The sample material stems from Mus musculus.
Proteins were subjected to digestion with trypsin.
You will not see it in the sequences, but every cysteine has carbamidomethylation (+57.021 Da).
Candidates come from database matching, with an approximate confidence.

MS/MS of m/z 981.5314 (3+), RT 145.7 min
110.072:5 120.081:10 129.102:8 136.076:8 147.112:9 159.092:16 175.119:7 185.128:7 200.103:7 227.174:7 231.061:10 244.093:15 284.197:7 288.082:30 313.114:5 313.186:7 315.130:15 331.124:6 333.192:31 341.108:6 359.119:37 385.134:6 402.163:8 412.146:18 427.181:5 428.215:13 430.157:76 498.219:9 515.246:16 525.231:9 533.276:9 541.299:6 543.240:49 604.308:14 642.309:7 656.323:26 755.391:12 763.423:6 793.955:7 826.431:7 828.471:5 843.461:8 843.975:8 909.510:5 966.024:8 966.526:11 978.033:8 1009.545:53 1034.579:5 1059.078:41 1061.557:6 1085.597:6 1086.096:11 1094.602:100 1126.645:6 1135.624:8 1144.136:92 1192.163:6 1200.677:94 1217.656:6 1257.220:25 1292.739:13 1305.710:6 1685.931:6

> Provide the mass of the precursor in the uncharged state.
The expression (m/z − 1.00728) × 3 evaluates to 2941.572 Da.

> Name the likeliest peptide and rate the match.
DDGAAILVAVSNMVQKIRVTTGVAAEWK (0.99)

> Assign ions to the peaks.
129.102 = y1-H2O, 147.112 = y1, 159.092 = Imm-W, 185.128 = internal AI, 200.103 = internal GAA, 227.174 = internal IL, 231.061 = b2, 244.093 = internal DGA, 284.197 = internal LVA, 288.082 = b3, 313.186 = internal GAAI, 315.130 = internal DGAA, 331.124 = a4, 333.192 = y2, 341.108 = b4-H2O, 359.119 = b4, 402.163 = a5, 412.146 = b5-H2O, 430.157 = b5, 515.246 = a6, 525.231 = b6-H2O, 533.276 = y4, 543.240 = b6, 604.308 = y5, 656.323 = b7, 755.391 = b8, 793.955 = y14^2+, 826.431 = b9, 966.024 = y17^2+, 966.526 = y17^2+ isotope, 1009.545 = y18^2+, 1059.078 = y19^2+, 1061.557 = y10, 1085.597 = y20-H2O^2+, 1086.096 = y20-NH3^2+, 1094.602 = y20^2+, 1135.624 = y21-NH3^2+, 1144.136 = y21^2+, 1192.163 = y22-NH3^2+, 1200.677 = y22^2+, 1217.656 = y11, 1257.220 = y23^2+, 1292.739 = y24^2+, 1305.710 = b26^2+